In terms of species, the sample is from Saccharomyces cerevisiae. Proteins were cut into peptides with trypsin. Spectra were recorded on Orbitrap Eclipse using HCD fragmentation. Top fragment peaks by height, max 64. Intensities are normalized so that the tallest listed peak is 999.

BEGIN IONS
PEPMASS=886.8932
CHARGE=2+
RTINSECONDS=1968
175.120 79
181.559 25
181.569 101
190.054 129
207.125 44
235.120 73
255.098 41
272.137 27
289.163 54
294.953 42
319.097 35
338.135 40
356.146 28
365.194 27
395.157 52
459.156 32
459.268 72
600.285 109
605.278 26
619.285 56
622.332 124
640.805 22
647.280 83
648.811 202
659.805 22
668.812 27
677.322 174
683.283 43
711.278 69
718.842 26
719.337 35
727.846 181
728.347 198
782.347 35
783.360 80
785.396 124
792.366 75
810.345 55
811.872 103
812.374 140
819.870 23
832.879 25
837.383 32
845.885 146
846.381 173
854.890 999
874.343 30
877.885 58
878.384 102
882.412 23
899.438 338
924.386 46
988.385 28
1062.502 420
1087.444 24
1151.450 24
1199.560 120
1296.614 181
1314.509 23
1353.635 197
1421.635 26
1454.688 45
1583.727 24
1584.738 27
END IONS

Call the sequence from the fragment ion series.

The uncharged mass of the precursor at m/z 886.8932 (2+) is 1771.772 Da.

y ions: C-terminus first, starting mass water plus a proton (19.018):
y1 175.120: +156.102 = R
y2 289.163: +114.043 = N
y(n) 459.268: +170.105 = perhaps A + V, or G + L/I (order unknown)
y(n) 622.332: +163.064 = Y
y(n) 785.396: +163.064 = Y
y(n) 899.438: +114.042 = N
y(n) 1062.502: +163.064 = Y
y(n) 1199.560: +137.058 = H
y(n) 1296.614: +97.054 = P
y(n) 1353.635: +57.021 = G
y(n) 1454.688: +101.053 = T
y(n) 1583.727: +129.039 = E
From the last y ion up to MH+: 189.05 = M(+15.99) with the terminal +42.01

b series from the N-terminal end, starting value H+ (1.007):
b1 190.054: +189.047 = M(+15.99) with the terminal +42.01
b2 319.097: +129.043 = E
b(n) 711.278: +392.181 = a stretch of undetermined residues
b(n) 874.343: +163.065 = Y
b(n) 988.385: +114.042 = N
b(n) 1151.450: +163.065 = Y
b(n) 1314.509: +163.059 = Y
The whole peptide (MH+ - H2O) lies 440.26 above the last b ion, matching a stretch of undetermined residues

From these steps alone: (ac)-M(ox)ETGPHYNYY<170.105>NR.

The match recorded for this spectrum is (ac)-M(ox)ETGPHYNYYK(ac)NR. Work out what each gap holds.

Gap 170.105 -> K(ac) (170.106)
Total: 1771.762 Da calculated, 1771.772 Da from the precursor.

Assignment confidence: high
Peaks accounted for: y1 (175.120) | b1 (190.054) | int PH-28 (207.125) | int PH (235.120) | b2-64 (255.098) | y2-17 (272.137) | y2 (289.163) | b2 (319.097) | b6^2 (356.146) | b4-18 (459.156) | y3 (459.268) | y8^2 (600.285) | y4 (622.332) | b6-64 (647.280) | y9^2 (648.811) | y10-17^2 (668.812) | y10^2 (677.322) | a6 (683.283) | b6 (711.278) | y11-18^2 (718.842) | y11-17^2 (719.337) | y11^2 (727.846) | y11^2 isotope (728.347) | y12-18^2 (783.360) | y5 (785.396) | y12^2 (792.366) | b7-64 (810.345) | prec-64^2 (854.890) | b7 (874.343) | prec-18^2 (877.885) | prec-17^2 (878.384) | y6-17 (882.412) | y6 (899.438) | b8-64 (924.386) | b8 (988.385) | y7 (1062.502) | b9-64 (1087.444) | b9 (1151.450) | y8 (1199.560) | y9 (1296.614) | b10 (1314.509) | y10 (1353.635) | y11 (1454.688) | y12 (1583.727) | y12 isotope (1584.738)